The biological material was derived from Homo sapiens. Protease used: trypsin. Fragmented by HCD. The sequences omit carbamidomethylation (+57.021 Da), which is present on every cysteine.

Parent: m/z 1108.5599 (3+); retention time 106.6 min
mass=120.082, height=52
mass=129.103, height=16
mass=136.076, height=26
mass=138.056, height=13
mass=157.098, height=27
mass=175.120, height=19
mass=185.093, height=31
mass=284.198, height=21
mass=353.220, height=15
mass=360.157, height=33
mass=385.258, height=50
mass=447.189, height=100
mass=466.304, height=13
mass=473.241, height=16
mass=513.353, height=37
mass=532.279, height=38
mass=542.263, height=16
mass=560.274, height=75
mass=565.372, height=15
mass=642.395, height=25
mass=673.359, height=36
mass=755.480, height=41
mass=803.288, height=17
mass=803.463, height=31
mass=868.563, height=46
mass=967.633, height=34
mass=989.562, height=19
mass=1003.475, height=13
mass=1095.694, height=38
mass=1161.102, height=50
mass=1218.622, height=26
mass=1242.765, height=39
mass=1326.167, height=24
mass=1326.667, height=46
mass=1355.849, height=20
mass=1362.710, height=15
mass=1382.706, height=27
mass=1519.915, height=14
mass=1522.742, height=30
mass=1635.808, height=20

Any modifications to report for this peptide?
No modification to report.

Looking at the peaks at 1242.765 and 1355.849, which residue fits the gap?
The gap comes to 113.084. The residue that fits is leucine or isoleucine (L/I), residue mass 113.084.

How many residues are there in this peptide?
A total of 28 residues.

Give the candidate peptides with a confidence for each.
1. SPFDIITDNPDMNTEDYLFQVILEKPIR [almost certain]

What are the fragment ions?
175.120	y1
385.258	y3
513.353	y4
642.395	y5
755.480	y6
868.563	y7
967.633	y8
1095.694	y9
1242.765	y10
1355.849	y11
1161.102	y19^2
1326.167	y22^2
1382.706	y23^2
185.093	b2
447.189	b4
560.274	b5
673.359	b6
1003.475	b9
542.263	b5-H2O
157.098	a2
532.279	a5
360.157	int. PFD
473.241	int. PFDI
120.082	Imm-F
136.076	Imm-Y
1326.667	y22^2 isotope